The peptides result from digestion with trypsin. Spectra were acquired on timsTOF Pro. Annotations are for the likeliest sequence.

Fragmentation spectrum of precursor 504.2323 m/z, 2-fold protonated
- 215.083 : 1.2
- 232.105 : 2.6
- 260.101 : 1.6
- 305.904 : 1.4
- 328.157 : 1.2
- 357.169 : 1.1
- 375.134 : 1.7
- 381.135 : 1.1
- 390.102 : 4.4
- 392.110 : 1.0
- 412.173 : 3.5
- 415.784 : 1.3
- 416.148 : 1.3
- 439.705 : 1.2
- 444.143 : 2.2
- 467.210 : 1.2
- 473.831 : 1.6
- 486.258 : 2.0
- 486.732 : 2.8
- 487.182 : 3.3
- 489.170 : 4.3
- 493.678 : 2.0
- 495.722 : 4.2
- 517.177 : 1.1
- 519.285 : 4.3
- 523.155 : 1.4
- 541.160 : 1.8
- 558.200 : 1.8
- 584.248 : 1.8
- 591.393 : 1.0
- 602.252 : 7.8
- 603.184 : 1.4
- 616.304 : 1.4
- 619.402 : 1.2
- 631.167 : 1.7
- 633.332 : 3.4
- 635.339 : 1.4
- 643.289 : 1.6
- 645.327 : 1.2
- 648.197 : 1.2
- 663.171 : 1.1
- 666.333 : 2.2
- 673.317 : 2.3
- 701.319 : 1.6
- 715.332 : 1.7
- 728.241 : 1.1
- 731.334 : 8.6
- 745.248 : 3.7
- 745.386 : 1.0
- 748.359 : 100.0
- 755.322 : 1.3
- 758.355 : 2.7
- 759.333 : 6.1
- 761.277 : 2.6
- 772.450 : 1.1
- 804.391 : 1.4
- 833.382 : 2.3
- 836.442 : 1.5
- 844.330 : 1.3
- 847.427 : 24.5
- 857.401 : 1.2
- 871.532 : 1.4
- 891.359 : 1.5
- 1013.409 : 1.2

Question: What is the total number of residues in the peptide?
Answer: Length: 8 residues.

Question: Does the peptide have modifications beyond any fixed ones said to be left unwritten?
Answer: Yes, the peptide is modified: carbamidomethylation on C1 and carbamidomethylation on C5.

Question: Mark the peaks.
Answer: 519.285 -> y(4), 633.332 -> y(5) +N, 748.359 -> y(6) +D, 847.427 -> y(7) +V, 260.101 -> b(2) +C(+57.02)V, 375.134 -> b(3) +D, 489.170 -> b(4) +N, 616.304 -> y(5)-NH3, 731.334 -> y(6)-NH3, 844.330 -> b(7)-NH3, 495.722 -> prec-NH3²⁺, 390.102 -> internal-DNC(+57.02)

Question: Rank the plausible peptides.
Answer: C(+57.02)VDNC(+57.02)LVK
Confidence in the match: 0.98

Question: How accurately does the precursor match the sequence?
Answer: Since the calculated m/z is 504.2361, the error works out to -7.5 ppm.